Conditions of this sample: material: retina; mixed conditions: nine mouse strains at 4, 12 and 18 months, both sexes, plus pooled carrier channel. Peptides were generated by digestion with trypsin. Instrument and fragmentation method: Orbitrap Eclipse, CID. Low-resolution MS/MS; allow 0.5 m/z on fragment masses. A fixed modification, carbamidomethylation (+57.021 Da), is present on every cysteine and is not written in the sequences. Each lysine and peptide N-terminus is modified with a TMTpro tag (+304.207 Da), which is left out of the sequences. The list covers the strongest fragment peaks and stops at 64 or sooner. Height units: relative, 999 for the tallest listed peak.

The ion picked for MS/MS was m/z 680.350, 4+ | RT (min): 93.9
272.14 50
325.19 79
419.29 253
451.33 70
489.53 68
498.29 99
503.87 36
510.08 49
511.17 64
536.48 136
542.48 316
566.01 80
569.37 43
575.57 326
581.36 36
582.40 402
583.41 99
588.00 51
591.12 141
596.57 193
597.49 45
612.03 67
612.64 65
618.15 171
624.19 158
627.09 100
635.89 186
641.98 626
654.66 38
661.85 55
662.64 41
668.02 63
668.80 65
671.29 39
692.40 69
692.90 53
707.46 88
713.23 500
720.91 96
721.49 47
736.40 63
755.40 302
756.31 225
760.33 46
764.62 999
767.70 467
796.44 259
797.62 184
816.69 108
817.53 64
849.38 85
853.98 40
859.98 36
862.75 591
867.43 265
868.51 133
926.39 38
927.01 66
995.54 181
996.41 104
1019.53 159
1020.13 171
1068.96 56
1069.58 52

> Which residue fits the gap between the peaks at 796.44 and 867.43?
The gap comes to 70.99. The residue that fits is alanine (A), residue mass 71.04.

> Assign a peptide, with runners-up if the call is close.
LDDGHLNNSLGSPVQADVYFPR
How sure: very strong, 99%

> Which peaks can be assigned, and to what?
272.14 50 y2
325.19 79 n/a
419.29 253 y3
451.33 70 n/a
489.53 68 n/a
498.29 99 y8²⁺
503.87 36 n/a
510.08 49 n/a
511.17 64 n/a
536.48 136 n/a
542.48 316 n/a
566.01 80 n/a
569.37 43 n/a
575.57 326 n/a
581.36 36 n/a
582.40 402 y4
583.41 99 y4 13C
588.00 51 n/a
591.12 141 n/a
596.57 193 y10²⁺
597.49 45 n/a
612.03 67 n/a
612.64 65 n/a
618.15 171 n/a
624.19 158 n/a
627.09 100 n/a
635.89 186 b9²⁺
641.98 626 n/a
654.66 38 n/a
661.85 55 n/a
662.64 41 n/a
668.02 63 n/a
668.80 65 n/a
671.29 39 n/a
692.40 69 b10²⁺
692.90 53 n/a
707.46 88 n/a
713.23 500 n/a
720.91 96 b11²⁺
721.49 47 n/a
736.40 63 n/a
755.40 302 b12-H2O²⁺
756.31 225 n/a
760.33 46 n/a
764.62 999 b12²⁺
767.70 467 n/a
796.44 259 y6
797.62 184 n/a
816.69 108 n/a
817.53 64 n/a
849.38 85 y7-H2O
853.98 40 n/a
859.98 36 n/a
862.75 591 b14²⁺
867.43 265 y7
868.51 133 y7 13C
926.39 38 n/a
927.01 66 n/a
995.54 181 y8
996.41 104 y8 13C
1019.53 159 b17²⁺
1020.13 171 n/a
1068.96 56 n/a
1069.58 52 b7

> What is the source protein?
Galectin-related protein (Lgalsl, Q8VED9), residues 14 to 35 (not unique: other genes encoding it, 2).

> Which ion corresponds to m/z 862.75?
m/z 862.75, ion b14²⁺, the first 14 residues (LDDGHLNNSLGSPV), charge 2+.